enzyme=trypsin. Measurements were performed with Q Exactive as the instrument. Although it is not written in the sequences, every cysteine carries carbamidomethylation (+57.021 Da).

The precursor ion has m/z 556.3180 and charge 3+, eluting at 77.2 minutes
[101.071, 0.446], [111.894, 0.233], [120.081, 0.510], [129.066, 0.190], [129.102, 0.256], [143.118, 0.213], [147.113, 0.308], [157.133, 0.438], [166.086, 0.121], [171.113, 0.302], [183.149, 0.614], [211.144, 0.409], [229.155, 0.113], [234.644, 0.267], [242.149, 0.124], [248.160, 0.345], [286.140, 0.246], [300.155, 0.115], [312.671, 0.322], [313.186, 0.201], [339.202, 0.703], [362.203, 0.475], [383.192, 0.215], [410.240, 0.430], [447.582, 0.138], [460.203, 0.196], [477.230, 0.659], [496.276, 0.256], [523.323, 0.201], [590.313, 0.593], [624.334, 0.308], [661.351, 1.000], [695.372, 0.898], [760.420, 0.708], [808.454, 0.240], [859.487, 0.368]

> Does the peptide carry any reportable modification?
No.

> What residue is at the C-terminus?
Lysine, symbol K.

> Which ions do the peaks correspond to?
147.11 = y_1, 248.16 = y_2, 362.20 = y_3, 477.23 = y_4, 590.31 = y_5, 661.35 = y_6, 760.42 = y_7, 859.49 = y_8, 171.11 = b_2, 286.14 = b_3, 383.19 = b_4, 496.28 = b_5, 624.33 = b_6, 695.37 = b_7, 808.45 = b_8, 129.10 = y_1-H2O, 460.20 = y_4-NH3, 143.12 = a_2, 183.15 = int PI-CO, 211.14 = int PI, 242.15 = int IQ, 300.16 = int AID, 313.19 = int IQA, 339.20 = int PIQ, 410.24 = int PIQA, 523.32 = int PIQAL, 101.07 = Q immonium

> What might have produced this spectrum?
IGDPIQALVVAIDNTK (prob. 99%)

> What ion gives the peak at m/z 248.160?
At m/z 248.160 the ion is y_2, which denotes the last 2 residues (TK), charge 1+.

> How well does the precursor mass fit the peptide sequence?
+1.2 ppm, based on a calculated m/z of 556.3173.

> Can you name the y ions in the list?
y1, y2, y3, y4, y5, y6, y7 and y8.

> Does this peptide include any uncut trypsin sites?
None.